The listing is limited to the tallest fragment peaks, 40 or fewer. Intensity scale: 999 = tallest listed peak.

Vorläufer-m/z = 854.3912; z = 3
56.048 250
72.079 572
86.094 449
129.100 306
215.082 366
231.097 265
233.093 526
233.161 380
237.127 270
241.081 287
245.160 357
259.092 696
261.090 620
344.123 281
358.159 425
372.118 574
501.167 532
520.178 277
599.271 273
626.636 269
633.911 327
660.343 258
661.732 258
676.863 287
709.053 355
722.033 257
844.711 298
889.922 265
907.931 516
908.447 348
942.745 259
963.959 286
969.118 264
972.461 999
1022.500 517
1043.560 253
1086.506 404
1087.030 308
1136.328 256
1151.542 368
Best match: EMEEVEGQTEEVIFDHLHATAF
Posterior probability: 0.60
Other contenders: none of these, 0.40
Neutral mass: 2560.152 Da
Labelled peaks:
972.46 y17++
261.09 b2+
372.12 b3-H2O+
72.08 immonium V
501.17 b4-H2O+
233.09 a2+
907.93 y16++
86.09 immonium L/I
358.16 EEV internal
1086.51 y19++
963.96 y17-NH3++
237.13 y2+

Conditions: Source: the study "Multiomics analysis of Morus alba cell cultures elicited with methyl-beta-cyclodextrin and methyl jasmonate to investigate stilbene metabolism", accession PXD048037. The sample was prepared from Morus alba. Digestion: trypsin. Spectra were acquired by CID fragmentation; the instrument was 6550 iFunnel Q-TOF LC/MS.